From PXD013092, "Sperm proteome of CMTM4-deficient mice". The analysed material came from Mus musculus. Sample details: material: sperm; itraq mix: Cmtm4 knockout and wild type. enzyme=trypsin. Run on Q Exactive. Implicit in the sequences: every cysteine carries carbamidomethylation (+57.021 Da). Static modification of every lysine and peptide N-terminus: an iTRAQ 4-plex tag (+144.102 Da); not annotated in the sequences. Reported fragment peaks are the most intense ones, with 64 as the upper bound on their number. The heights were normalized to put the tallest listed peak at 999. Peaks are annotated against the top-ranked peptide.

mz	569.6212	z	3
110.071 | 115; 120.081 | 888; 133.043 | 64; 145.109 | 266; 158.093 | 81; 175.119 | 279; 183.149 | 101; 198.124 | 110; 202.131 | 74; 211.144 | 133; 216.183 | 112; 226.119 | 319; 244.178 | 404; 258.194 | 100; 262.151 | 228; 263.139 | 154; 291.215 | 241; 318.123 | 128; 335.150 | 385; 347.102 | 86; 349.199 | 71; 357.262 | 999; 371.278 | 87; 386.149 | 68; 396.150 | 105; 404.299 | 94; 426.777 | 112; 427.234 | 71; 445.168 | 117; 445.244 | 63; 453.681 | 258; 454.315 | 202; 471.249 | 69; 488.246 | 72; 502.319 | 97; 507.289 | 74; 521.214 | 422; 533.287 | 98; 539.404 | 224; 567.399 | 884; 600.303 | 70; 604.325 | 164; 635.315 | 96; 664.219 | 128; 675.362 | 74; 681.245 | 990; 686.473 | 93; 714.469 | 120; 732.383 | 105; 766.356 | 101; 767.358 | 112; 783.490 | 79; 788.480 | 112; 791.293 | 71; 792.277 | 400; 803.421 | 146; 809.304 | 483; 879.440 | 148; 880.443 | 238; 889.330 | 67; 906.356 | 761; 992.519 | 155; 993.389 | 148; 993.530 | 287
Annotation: 175.119 y1 +R, 335.150 y2 +C, 521.214 y4 +GE, 681.245 y5 +C, 809.304 y6 +Q, 906.356 y7 +P, 453.681 y7++, 993.389 y8 +S, 244.178 b1 +V, 357.262 b2 +I, 454.315 b3 +P, 567.399 b4 +L, 714.469 b5 +F, 158.093 y1-NH3, 318.123 y2-NH3, 664.219 y5-NH3, 791.293 y6-H2O, 792.277 y6-NH3, 396.150 y6-H2O++, 889.330 y7-NH3, 445.168 y7-NH3++, 783.490 b6-H2O, 216.183 a1, 539.404 a4, 686.473 a5, 183.149 IP-CO internal, 198.124 PQ-CO internal, 211.144 IP internal, 226.119 PQ internal, 347.102 CGE internal, 386.149 PQC internal, 445.244 PLFS internal, 120.081 immonium F, 133.043 immonium C(cam), 145.109 intact tag
Sequence: VIPLFSPQCGECR
Confidence in the match: 99%
Chemical formula: C71[13C]3H119N20[15N]O21S2; Error: +0.9 ppm; Explained intensity: 74%; Bond coverage: 11 of 12; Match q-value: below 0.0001; Source protein: Alcohol dehydrogenase 1 (Adh1, P00329); Species: Mus musculus